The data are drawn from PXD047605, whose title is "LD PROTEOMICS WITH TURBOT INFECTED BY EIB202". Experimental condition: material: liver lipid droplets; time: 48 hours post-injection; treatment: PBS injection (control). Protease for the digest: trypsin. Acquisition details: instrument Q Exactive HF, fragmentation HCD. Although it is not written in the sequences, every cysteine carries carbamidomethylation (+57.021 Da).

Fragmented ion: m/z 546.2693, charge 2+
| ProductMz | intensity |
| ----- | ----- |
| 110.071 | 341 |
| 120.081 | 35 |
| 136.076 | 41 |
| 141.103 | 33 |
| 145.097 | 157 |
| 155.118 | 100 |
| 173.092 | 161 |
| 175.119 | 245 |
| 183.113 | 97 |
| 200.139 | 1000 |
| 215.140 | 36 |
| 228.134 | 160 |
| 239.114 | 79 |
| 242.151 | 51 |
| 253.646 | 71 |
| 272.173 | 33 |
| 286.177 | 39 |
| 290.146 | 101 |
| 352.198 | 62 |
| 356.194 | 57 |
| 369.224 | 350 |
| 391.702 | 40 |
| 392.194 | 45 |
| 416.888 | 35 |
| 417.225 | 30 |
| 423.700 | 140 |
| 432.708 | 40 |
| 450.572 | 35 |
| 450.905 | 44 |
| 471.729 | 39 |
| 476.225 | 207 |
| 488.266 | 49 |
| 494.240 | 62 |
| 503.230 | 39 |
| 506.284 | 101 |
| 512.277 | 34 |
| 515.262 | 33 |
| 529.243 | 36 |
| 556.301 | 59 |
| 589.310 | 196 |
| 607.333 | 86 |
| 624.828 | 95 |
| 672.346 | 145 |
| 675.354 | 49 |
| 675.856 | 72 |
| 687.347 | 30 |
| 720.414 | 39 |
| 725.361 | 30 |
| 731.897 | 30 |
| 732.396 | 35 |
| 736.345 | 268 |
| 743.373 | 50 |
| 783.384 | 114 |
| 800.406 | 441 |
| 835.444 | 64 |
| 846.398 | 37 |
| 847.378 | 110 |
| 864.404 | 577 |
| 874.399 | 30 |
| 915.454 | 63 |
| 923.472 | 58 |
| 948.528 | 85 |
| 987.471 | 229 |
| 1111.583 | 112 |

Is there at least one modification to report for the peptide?
Yes (oxidation on M4).

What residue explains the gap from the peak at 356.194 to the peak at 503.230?
Peak-to-peak difference 147.036; matches methionine (M) with oxidation, residue mass 147.035.

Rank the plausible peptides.
NIQM(ox)LWDR
Assignment confidence: 99%

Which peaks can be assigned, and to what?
{"y1": 175.119, "a2": 200.139, "b2": 228.134, "int. IQ": 242.151, "y2": 290.146, "b3": 356.194, "y6-H2O^2": 423.700, "y6^2": 432.708, "y3": 476.225, "b4": 503.230, "y4": 589.310, "y5-CH4SO": 672.346, "y5": 736.345, "y6-CH4SO": 800.406, "y6-H2O": 846.398, "y6-NH3": 847.378, "y6": 864.404}
Probably co-isolated: TALTHYLDITHPPR [z=3] - b2 173.092, y2 272.173, b3 286.177, y3 369.224, y4 506.284, y5 607.333, b6 687.347, y6 720.414, y7 835.444, b8 915.454, y8 948.528, y9 1111.583